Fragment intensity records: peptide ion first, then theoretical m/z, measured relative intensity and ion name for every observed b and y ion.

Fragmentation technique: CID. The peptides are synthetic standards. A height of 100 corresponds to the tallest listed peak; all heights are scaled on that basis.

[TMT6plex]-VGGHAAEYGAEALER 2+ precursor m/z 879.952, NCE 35
329.239 Th / 18 <b1>
386.260 Th / 9 <b2>
426.232 Th / 18 <b7 2+>
443.282 Th / 64 <b3>
488.283 Th / 36 <y4>
536.275 Th / 18 <b9 2+>
580.340 Th / 45 <b4>
617.325 Th / 9 <y5>
636.315 Th / 36 <b11 2+>
651.378 Th / 36 <b5>
658.815 Th / 9 <y12 2+>
671.833 Th / 55 <b12 2+>
687.326 Th / 9 <y13 2+>
688.362 Th / 9 <y6>
715.837 Th / 18 <y14 2+>
722.415 Th / 27 <b6>
728.375 Th / 45 <b13 2+>
745.384 Th / 36 <y7>
792.896 Th / 64 <b14 2+>
851.457 Th / 100 <b7>
908.447 Th / 64 <y8>
1014.521 Th / 36 <b8>
1037.490 Th / 36 <y9>
1108.527 Th / 55 <y10>
1179.564 Th / 55 <y11>
1271.622 Th / 36 <b11>
1316.623 Th / 36 <y12>
1342.659 Th / 9 <b12>
1373.644 Th / 9 <y13>
1430.666 Th / 82 <y14>
1455.743 Th / 18 <b13>
1584.786 Th / 45 <b14>

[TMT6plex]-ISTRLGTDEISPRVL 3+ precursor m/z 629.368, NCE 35
429.274 Th / 20 <b6 2+>
537.311 Th / 100 <b8 2+>
571.356 Th / 60 <y5>
601.833 Th / 60 <b9 2+>
701.891 Th / 20 <b11 2+>
813.483 Th / 40 <y7>

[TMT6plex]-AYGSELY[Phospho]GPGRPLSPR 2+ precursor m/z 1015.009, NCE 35
301.207 Th / 6 <b1>
359.204 Th / 9 <y3>
464.271 Th / 20 <b2>
468.772 Th / 1 <y9 2+>
472.288 Th / 3 <y4>
521.292 Th / 10 <b3>
569.341 Th / 55 <y5>
590.287 Th / 8 <y10 2+>
608.324 Th / 11 <b4>
725.442 Th / 6 <y6>
730.842 Th / 7 <b11 2+>
737.367 Th / 51 <b5>
754.867 Th / 2 <y13 2+>
779.369 Th / 2 <b12 2+>
782.463 Th / 3 <y7>
783.377 Th / 3 <y14 2+>
835.911 Th / 6 <b13 2+>
850.451 Th / 36 <b6>
864.909 Th / 26 <y15 2+>
879.516 Th / 27 <y8>
927.953 Th / 21 <b15 2+>
936.537 Th / 100 <y9>
1093.480 Th / 28 <b7>
1150.502 Th / 15 <b8>
1179.567 Th / 19 <y10>
1247.555 Th / 2 <b9>
1292.651 Th / 33 <y11>
1304.576 Th / 4 <b10>
1421.694 Th / 4 <y12>
1460.677 Th / 45 <b11>
1508.726 Th / 5 <y13>
1557.730 Th / 1 <b12>
1565.747 Th / 12 <y14>
1670.814 Th / 13 <b13>
1728.811 Th / 11 <y15>
1757.846 Th / 7 <b14>
1854.899 Th / 6 <b15>

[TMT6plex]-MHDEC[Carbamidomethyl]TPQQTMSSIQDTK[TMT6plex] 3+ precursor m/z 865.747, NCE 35
360.708 Th / 1 <y4 2+>
361.211 Th / 1 <b1>
371.673 Th / 2 <b4 2+>
376.276 Th / 9 <y1>
451.689 Th / 1 <b5 2+>
477.323 Th / 15 <y2>
498.270 Th / 1 <b2>
502.212 Th / 2 <b6 2+>
504.282 Th / 2 <y7 2+>
569.802 Th / 2 <y8 2+>
592.350 Th / 21 <y3>
613.297 Th / 6 <b3>
614.768 Th / 9 <b8 2+>
620.326 Th / 3 <y9 2+>
678.797 Th / 22 <b9 2+>
684.356 Th / 3 <y10 2+>
720.409 Th / 100 <y4>
729.321 Th / 14 <b10 2+>
742.339 Th / 4 <b4>
748.385 Th / 2 <y11 2+>
794.841 Th / 11 <b11 2+>
796.911 Th / 18 <y12 2+>
833.493 Th / 79 <y5>
838.357 Th / 32 <b12 2+>
847.435 Th / 18 <y13 2+>
881.873 Th / 5 <b13 2+>
902.370 Th / 6 <b5>
920.525 Th / 24 <y6>
927.450 Th / 1 <y14 2+>
938.415 Th / 8 <b14 2+>
991.972 Th / 3 <y15 2+>
1002.445 Th / 27 <b15 2+>
1003.417 Th / 42 <b6>
1007.557 Th / 31 <y7>
1049.485 Th / 1 <y16 2+>
1059.958 Th / 21 <b16 2+>
1110.482 Th / 9 <b17 2+>
1138.598 Th / 11 <y8>
1228.529 Th / 6 <b8>
1239.645 Th / 8 <y9>
1356.587 Th / 3 <b9>
1367.704 Th / 2 <y10>

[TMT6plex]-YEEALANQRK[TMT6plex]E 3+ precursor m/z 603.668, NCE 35
331.213 Th / 5 <y3 2+>
393.234 Th / 14 <b1>
395.243 Th / 11 <y4 2+>
452.264 Th / 5 <y5 2+>
487.783 Th / 14 <y6 2+>
505.318 Th / 41 <y2>
522.276 Th / 27 <b2>
544.325 Th / 5 <y7 2+>
579.843 Th / 100 <y8 2+>
644.365 Th / 68 <y9 2+>
651.319 Th / 49 <b3>
652.843 Th / 24 <b9 2+>
661.419 Th / 5 <y3>
708.886 Th / 30 <y10 2+>
722.356 Th / 65 <b4>
789.478 Th / 3 <y4>
835.440 Th / 41 <b5>
903.521 Th / 3 <y5>
906.477 Th / 27 <b6>
974.558 Th / 5 <y6>
1020.520 Th / 11 <b7>
1148.578 Th / 3 <b8>

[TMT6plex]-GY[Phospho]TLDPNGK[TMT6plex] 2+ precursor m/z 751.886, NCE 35
376.276 Th / 4 <y1>
433.297 Th / 4 <y2>
530.221 Th / 3 <b2>
631.269 Th / 1 <b3>
644.393 Th / 100 <y4>
744.353 Th / 12 <b4>
759.420 Th / 1 <y5>
859.380 Th / 95 <b5>
872.504 Th / 1 <y6>
973.552 Th / 1 <y7>
1070.476 Th / 2 <b7>
1127.497 Th / 1 <b8>

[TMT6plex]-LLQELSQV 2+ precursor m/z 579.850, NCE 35
246.145 Th / 15 <y2>
333.177 Th / 27 <y3>
343.254 Th / 4 <b1>
446.261 Th / 7 <y4>
456.338 Th / 12 <b2>
584.397 Th / 4 <b3>
703.362 Th / 3 <y6>
713.440 Th / 34 <b4>
816.446 Th / 2 <y7>
826.524 Th / 100 <b5>
913.556 Th / 43 <b6>
1041.614 Th / 4 <b7>

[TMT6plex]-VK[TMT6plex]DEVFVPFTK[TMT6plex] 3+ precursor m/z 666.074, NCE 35
361.226 Th / 10 <y4 2+>
376.276 Th / 5 <y1>
401.265 Th / 26 <b3 2+>
410.760 Th / 2 <y5 2+>
465.787 Th / 15 <b4 2+>
477.323 Th / 11 <y2>
515.321 Th / 14 <b5 2+>
588.855 Th / 88 <b6 2+>
624.392 Th / 21 <y3>
638.389 Th / 100 <b7 2+>
686.916 Th / 2 <b8 2+>
721.445 Th / 91 <y4>
760.450 Th / 3 <b9 2+>
810.974 Th / 1 <b10 2+>
820.513 Th / 7 <y5>
834.492 Th / 2 <y10 2+>
967.581 Th / 4 <y6>
1029.635 Th / 2 <b5>
1066.650 Th / 1 <y7>
1176.703 Th / 4 <b6>
1195.692 Th / 4 <y8>
1275.771 Th / 8 <b7>

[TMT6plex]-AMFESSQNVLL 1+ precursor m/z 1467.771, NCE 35
432.248 Th / 2 <b2>
579.316 Th / 4 <b3>
708.359 Th / 15 <b4>
795.391 Th / 8 <b5>
882.423 Th / 7 <b6>
1010.481 Th / 16 <b7>
1124.524 Th / 51 <b8>
1223.593 Th / 100 <b9>
1336.677 Th / 71 <b10>

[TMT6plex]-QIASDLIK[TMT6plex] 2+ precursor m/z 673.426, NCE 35
358.229 Th / 55 <b1>
359.239 Th / 9 <y4 2+>
376.276 Th / 74 <y1>
471.313 Th / 41 <b2>
489.360 Th / 19 <y2>
542.350 Th / 31 <b3>
602.444 Th / 100 <y3>
629.382 Th / 50 <b4>
717.471 Th / 14 <y4>
744.409 Th / 91 <b5>
804.503 Th / 29 <y5>
857.493 Th / 29 <b6>
875.540 Th / 62 <y6>
970.577 Th / 45 <b7>
988.624 Th / 50 <y7>

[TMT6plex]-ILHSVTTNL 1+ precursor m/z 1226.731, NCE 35
343.254 Th / 3 <b1>
456.338 Th / 25 <b2>
593.397 Th / 47 <b3>
680.429 Th / 54 <b4>
771.400 Th / 30 <y7>
779.498 Th / 77 <b5>
880.545 Th / 52 <b6>
884.484 Th / 29 <y8>
981.593 Th / 22 <b7>
1095.636 Th / 100 <b8>

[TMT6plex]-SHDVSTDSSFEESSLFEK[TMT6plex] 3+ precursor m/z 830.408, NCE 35
317.202 Th / 1 <b1>
376.276 Th / 27 <y1>
383.239 Th / 3 <y4 2+>
428.722 Th / 6 <b6 2+>
454.261 Th / 1 <b2>
486.235 Th / 3 <b7 2+>
505.318 Th / 45 <y2>
529.751 Th / 6 <b8 2+>
569.288 Th / 4 <b3>
573.267 Th / 4 <b9 2+>
652.387 Th / 100 <y3>
668.357 Th / 7 <b4>
672.848 Th / 3 <y9 2+>
711.323 Th / 31 <b11 2+>
716.364 Th / 1 <y10 2+>
755.389 Th / 1 <b5>
759.880 Th / 3 <y11 2+>
765.471 Th / 21 <y4>
775.844 Th / 58 <b12 2+>
817.393 Th / 4 <y12 2+>
819.360 Th / 25 <b13 2+>
852.503 Th / 20 <y5>
856.436 Th / 3 <b6>
862.876 Th / 21 <b14 2+>
911.433 Th / 23 <y14 2+>
919.418 Th / 35 <b15 2+>
939.535 Th / 20 <y6>
960.967 Th / 3 <y15 2+>
971.463 Th / 7 <b7>
992.952 Th / 68 <b16 2+>
1057.474 Th / 73 <b17 2+>
1058.495 Th / 15 <b8>
1068.578 Th / 8 <y7>
1145.527 Th / 3 <b9>
1197.620 Th / 4 <y8>
1292.596 Th / 4 <b10>
1421.638 Th / 1 <b11>
1431.720 Th / 1 <y10>